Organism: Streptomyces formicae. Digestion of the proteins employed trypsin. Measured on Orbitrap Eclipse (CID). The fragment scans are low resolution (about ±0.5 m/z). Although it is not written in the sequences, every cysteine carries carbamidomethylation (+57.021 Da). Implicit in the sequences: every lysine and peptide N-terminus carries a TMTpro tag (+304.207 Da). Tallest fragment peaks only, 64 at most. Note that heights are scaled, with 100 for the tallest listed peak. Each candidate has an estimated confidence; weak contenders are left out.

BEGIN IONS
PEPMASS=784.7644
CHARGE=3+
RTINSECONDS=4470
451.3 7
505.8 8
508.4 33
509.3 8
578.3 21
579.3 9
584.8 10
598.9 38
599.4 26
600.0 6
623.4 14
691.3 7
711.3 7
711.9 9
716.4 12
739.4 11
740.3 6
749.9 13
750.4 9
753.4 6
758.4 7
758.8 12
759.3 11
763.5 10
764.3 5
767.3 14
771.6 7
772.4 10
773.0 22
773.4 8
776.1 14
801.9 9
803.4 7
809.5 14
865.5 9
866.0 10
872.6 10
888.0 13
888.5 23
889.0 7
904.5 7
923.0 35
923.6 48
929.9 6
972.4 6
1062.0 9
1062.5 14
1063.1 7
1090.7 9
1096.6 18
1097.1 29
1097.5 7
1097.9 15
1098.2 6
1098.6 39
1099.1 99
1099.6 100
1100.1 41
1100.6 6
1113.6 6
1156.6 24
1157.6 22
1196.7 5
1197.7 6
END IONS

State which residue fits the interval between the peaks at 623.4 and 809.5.
It works out to 186.1, which fits tryptophan (W) (residue mass 186.1).

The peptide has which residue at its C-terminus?
K = lysine.

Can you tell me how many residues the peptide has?
A total of 12 residues.

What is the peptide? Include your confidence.
1. SADKWPSYWDGK, probability 99%

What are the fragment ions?
451.3 (y1), 508.4 (y2), 509.3 (y2 13C), 578.3 (b3), 579.3 (b3 13C), 598.9 (b5²⁺), 623.4 (y3), 763.5 (b8-H2O²⁺), 772.4 (b8²⁺), 809.5 (y4), 865.5 (b9²⁺), 888.5 (y9²⁺), 923.0 (b10²⁺), 1156.6 (y7), 1157.6 (y7 13C), 1196.7 (b5)